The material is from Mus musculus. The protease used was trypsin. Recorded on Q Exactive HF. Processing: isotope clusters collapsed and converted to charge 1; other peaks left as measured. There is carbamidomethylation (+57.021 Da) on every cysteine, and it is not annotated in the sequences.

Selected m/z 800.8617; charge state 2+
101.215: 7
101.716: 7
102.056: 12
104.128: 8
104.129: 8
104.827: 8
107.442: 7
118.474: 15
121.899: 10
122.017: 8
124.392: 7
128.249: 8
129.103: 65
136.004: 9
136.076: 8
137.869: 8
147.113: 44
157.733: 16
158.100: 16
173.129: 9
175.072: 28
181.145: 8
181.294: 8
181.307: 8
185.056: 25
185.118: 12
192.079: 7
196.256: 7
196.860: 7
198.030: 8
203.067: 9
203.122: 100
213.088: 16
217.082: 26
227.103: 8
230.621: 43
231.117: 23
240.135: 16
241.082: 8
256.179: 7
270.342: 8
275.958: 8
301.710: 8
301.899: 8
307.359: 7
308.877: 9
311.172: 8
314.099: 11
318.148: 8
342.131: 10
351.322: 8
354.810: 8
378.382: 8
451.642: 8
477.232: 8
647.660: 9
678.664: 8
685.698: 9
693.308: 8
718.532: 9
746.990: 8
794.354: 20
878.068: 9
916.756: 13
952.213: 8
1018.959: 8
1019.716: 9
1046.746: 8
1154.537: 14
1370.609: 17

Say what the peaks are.
147.113 y1
477.232 y5
693.308 y7
794.354 y8
1154.537 y11
1370.609 y13
231.117 b2
318.148 b3
129.103 y1-H2O
203.122 a2
102.056 imm. E

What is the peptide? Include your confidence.
MVSEFNVTSEGSGEK
ID confidence: 99%
Runners-up: -

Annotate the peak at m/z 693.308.
m/z 693.308 = y7; the last 7 residues (SEGSGEK), charge 1+.